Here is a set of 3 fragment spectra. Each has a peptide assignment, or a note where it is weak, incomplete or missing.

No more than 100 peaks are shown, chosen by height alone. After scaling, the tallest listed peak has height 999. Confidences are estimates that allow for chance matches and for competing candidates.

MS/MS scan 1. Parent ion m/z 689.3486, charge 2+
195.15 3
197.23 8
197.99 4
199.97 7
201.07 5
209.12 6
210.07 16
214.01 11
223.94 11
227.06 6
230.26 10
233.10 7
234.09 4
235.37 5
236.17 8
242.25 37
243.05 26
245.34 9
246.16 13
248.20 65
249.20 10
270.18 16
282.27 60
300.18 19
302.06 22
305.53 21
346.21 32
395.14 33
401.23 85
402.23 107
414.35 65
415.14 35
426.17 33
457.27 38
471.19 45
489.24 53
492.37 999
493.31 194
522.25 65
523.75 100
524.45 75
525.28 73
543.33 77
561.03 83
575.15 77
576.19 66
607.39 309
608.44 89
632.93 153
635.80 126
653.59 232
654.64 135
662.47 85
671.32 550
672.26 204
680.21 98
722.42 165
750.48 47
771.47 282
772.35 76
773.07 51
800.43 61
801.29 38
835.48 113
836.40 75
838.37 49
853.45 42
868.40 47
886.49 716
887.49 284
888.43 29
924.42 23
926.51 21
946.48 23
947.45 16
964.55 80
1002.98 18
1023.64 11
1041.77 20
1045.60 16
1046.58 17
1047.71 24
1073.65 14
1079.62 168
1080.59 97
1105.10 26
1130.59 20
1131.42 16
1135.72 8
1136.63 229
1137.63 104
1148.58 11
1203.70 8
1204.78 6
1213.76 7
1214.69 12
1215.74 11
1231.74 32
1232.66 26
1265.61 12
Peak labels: 242.25 -> b2; 248.20 -> y2; 414.35 -> b3; 492.37 -> y4; 493.31 -> y4 isotope; 543.33 -> b4; 607.39 -> y5; 608.44 -> y5 isotope; 632.93 -> y10(2+); 680.21 -> prec-18(2+); 722.42 -> y6; 771.47 -> b6; 772.35 -> b6 isotope; 835.48 -> y7; 836.40 -> y7 isotope; 868.40 -> b7-18; 886.49 -> b7; 887.49 -> b7 isotope; 946.48 -> y8-18; 947.45 -> y8-18 isotope; 964.55 -> y8; 1130.59 -> b9; 1131.42 -> b9 isotope; 1136.63 -> y9; 1137.63 -> y9 isotope; 1231.74 -> b10; 1232.66 -> b10 isotope
Peptide candidates:
  IKD[Carbamidomethyl]EIDDPFTK (confidence 60%)
  [Carbamidomethyl]-IKDEIDDPFTK (confidence 10%)
  IK[Carbamidomethyl]DEIDDPFTK (confidence 5%)
These differ only in where the modification sits.

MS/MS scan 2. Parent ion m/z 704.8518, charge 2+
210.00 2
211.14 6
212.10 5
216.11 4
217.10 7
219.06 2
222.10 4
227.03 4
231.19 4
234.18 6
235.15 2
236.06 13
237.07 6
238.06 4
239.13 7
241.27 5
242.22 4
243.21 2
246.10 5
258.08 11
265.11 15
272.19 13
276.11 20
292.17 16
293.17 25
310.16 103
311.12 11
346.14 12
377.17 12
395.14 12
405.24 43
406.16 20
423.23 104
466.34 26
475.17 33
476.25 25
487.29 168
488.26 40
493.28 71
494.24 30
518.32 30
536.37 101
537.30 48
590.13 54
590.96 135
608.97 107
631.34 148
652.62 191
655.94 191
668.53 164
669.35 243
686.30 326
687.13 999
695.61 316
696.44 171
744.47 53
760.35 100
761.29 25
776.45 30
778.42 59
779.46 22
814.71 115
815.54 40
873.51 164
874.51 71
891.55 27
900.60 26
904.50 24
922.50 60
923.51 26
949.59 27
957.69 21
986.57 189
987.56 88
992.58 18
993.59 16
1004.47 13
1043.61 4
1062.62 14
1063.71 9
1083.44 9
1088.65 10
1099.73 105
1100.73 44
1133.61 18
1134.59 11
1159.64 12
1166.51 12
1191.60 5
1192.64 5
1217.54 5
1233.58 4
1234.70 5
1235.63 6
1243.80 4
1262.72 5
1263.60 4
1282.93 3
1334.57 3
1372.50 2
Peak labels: 293.17 -> b2-17; 310.16 -> b2; 423.23 -> b3; 518.32 -> b4-18; 536.37 -> b4; 537.30 -> b4 isotope; 631.34 -> y5; 695.61 -> prec-18(2+); 760.35 -> y6; 761.29 -> y6 isotope; 778.42 -> b6; 779.46 -> b6 isotope; 873.51 -> y7; 874.51 -> y7 isotope; 986.57 -> y8; 987.56 -> y8 isotope; 1099.73 -> y9; 1100.73 -> y9 isotope
Peptide candidates:
  D[Carbamidomethyl]HLIIEPEEEK (confidence 30%)
  [Carbamidomethyl]-DHLIIEPEEEK (confidence 25%)
  DH[Carbamidomethyl]LIIEPEEEK (confidence 20%)
These differ only in where the modification sits.

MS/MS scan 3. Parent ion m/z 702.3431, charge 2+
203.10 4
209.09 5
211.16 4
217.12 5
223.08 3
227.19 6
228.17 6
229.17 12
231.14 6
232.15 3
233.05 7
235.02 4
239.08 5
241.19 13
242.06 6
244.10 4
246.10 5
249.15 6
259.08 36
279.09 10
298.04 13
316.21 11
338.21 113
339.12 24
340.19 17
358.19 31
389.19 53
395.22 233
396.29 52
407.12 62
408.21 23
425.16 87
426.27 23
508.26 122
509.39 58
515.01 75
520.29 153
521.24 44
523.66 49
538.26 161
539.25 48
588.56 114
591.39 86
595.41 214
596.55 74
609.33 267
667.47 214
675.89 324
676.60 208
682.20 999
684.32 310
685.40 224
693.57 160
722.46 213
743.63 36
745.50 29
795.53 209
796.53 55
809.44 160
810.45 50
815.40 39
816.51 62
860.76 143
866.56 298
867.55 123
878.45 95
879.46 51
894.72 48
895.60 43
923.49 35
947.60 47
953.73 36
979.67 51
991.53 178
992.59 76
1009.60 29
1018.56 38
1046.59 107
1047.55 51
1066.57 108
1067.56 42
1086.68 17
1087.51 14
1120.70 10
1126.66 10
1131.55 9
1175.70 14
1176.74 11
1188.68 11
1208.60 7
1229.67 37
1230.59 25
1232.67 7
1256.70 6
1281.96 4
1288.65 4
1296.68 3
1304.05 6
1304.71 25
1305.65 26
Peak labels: 338.21 -> y2; 395.22 -> y3; 396.29 -> y3 isotope; 407.12 -> b4-18; 425.16 -> b4; 426.27 -> b4 isotope; 508.26 -> y4; 520.29 -> b5-18; 538.26 -> b5; 539.25 -> b5 isotope; 591.39 -> b6-18; 595.41 -> y5; 596.55 -> y5 isotope; 609.33 -> b6; 682.20 -> y6; 693.57 -> prec-18(2+); 722.46 -> b7; 795.53 -> y7; 796.53 -> y7 isotope; 809.44 -> b8; 810.45 -> b8 isotope; 866.56 -> y8; 867.55 -> y8 isotope; 878.45 -> b9-18; 979.67 -> y9; 991.53 -> b10-18; 992.59 -> b10-18 isotope; 1009.60 -> b10; 1066.57 -> b11; 1067.56 -> b11 isotope; 1229.67 -> b12; 1230.59 -> b12 isotope
Peptide candidates:
  EGSEIAISSLGYR with a sodium ion in place of a proton (+21.982 Da) (unlocalised) (confidence 90%)

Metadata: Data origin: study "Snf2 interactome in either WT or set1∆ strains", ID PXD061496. Sample: Saccharomyces cerevisiae. Enzymatic digestion was performed using trypsin. Instrument used: Orbitrap Fusion. Fragment masses are of low resolution, good to about 0.5 m/z.